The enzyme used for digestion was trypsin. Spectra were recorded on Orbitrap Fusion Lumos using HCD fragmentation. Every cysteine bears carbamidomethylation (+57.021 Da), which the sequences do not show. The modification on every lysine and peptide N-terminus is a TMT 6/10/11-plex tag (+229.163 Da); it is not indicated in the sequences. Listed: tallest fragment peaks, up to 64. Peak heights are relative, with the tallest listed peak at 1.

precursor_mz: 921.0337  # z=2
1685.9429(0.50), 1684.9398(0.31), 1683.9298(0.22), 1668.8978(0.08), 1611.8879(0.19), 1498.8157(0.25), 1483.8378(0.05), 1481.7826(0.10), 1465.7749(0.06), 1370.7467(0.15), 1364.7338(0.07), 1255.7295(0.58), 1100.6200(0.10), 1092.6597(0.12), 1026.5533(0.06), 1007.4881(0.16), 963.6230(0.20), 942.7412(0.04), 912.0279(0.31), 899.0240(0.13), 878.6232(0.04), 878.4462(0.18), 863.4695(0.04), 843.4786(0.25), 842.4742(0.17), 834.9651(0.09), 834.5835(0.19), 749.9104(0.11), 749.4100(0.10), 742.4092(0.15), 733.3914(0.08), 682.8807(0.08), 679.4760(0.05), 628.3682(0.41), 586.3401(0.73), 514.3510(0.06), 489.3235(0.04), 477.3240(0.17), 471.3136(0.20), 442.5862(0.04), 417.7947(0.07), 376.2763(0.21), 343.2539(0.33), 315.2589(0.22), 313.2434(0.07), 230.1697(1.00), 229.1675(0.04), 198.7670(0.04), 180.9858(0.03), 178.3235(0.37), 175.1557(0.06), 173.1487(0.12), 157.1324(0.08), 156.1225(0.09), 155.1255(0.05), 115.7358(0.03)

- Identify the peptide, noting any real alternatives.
  LQDYEEKTK (0.99)

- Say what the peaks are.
  376.2763 [y1] | 477.3240 [y2] | 834.5835 [y3] | 963.6230 [y4] | 1092.6597 [y5] | 1255.7295 [y6] | 628.3682 [y6^2] | 1370.7467 [y7] | 1498.8157 [y8] | 749.9104 [y8^2] | 343.2539 [b1] | 471.3136 [b2] | 586.3401 [b3] | 749.4100 [b4] | 878.4462 [b5] | 1007.4881 [b6] | 1364.7338 [b7] | 682.8807 [b7^2] | 1481.7826 [y8-17] | 315.2589 [a1] | 912.0279 [precursor-18^2] | 230.1697 [cleaved tag]